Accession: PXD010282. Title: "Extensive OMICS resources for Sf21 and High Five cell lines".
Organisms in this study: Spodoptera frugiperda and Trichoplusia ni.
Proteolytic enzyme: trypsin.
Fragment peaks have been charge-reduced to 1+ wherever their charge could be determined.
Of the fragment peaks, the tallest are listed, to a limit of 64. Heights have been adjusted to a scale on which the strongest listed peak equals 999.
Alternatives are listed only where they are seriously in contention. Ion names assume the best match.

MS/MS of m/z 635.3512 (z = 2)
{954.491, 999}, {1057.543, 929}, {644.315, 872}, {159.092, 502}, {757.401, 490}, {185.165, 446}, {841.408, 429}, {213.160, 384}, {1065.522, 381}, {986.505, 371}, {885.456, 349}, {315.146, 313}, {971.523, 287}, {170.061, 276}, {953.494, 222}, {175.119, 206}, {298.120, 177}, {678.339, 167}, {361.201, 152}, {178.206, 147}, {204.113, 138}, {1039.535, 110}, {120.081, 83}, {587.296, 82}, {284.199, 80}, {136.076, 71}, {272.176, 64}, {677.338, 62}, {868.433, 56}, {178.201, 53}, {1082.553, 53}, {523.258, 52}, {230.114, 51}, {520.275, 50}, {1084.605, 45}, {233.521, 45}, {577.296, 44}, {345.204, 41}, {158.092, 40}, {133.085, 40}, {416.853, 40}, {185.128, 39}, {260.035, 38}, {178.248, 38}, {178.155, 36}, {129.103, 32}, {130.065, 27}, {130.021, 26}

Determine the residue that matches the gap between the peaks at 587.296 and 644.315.
The gap comes to 57.019. The residue that fits is glycine (G), residue mass 57.021.

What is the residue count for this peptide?
A total of 11 residues.

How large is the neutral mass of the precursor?
1268.688 Da, calculated as (m/z − 1.00728) × 2.

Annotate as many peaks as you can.
175.119 [y_1], 361.201 [y_2], 587.296 [y_4], 644.315 [y_5], 757.401 [y_6], 885.456 [y_7], 986.505 [y_8], 1057.543 [y_9], 213.160 [b_2], 284.199 [b_3], 158.092 [y_1-NH3], 868.433 [y_7-NH3], 1039.535 [y_9-H2O], 185.165 [a_2], 185.128 [int LA], 230.114 [int TQ], 159.092 [imm. W]

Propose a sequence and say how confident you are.
1. VLATQLGPEWR (0.99)